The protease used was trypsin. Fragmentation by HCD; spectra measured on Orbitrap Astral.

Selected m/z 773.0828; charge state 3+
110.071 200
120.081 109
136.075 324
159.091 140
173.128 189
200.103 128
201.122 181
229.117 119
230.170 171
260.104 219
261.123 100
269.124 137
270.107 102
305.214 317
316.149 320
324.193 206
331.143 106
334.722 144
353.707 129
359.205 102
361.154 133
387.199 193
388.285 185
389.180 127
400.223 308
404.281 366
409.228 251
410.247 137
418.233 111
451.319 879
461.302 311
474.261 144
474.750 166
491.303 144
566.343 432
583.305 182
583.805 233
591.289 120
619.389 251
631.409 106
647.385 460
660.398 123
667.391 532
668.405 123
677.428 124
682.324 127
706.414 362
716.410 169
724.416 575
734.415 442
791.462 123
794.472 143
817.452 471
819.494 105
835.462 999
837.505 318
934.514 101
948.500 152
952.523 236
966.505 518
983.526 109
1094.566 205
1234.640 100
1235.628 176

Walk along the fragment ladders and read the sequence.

Neutral mass 2316.227 Da (precursor m/z 773.0828, 3+).

Stepping through the y ions from the C-terminus, beginning from water plus a proton (19.018):
y1 451.319: +432.301 = K(+304.21)
y2 566.343: +115.024 = D
y3 667.391: +101.048 = T
y4 724.416: +57.025 = G
y5 837.505: +113.089 = L/I
y6 952.523: +115.018 = D
Mass difference, last y ion to MH+: 1364.71 = a gap that this step does not resolve

With a proton (1.007) as the starting point, the b ladder from the N-terminus reads:
b1 404.281: +403.274 = V with the terminal +304.21
b2 461.302: +57.021 = G
b3 647.385: +186.083 = W
b4 734.415: +87.030 = S
b5 835.462: +101.047 = T
b6 966.505: +131.043 = M
b7 1094.566: +128.061 = Q

b 1094.566 plus y 952.523 differs from the neutral mass plus two protons by 271.15 = a gap that this step does not resolve

These steps get as far as [TMTpro]-VGWSTMQ[271.15]DLGTDK[TMTpro], leaving the gaps open. L = Leu or Ile.

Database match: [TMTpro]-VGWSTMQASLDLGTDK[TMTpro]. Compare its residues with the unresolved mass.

ASL weighs 271.153, for the gap of 271.15.
Total: 2316.228 Da calculated, 2316.227 Da from the precursor.

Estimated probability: 99%
Peak assignments: 159.091 is immonium W | 173.128 is internal SL-CO | 200.103 is internal QA | 201.122 is internal SL | 229.117 is internal LD | 260.104 is internal MQ | 305.214 is tag ion | 316.149 is internal SLD | 331.143 is internal MQA | 353.707 is y4-H2O 2+ | 361.154 is internal TMQ | 404.281 is b1 | 410.247 is y5-H2O 2+ | 451.319 is y1 | 461.302 is b2 | 566.343 is y2 | 619.389 is a3 | 647.385 is b3 | 667.391 is y3 | 706.414 is y4-H2O | 716.410 is b4-H2O | 724.416 is y4 | 734.415 is b4 | 817.452 is b5-H2O | 819.494 is y5-H2O | 835.462 is b5 | 837.505 is y5 | 934.514 is y6-H2O | 948.500 is b6-H2O | 952.523 is y6 | 966.505 is b6 | 1094.566 is b7 | 1234.640 is b9-H2O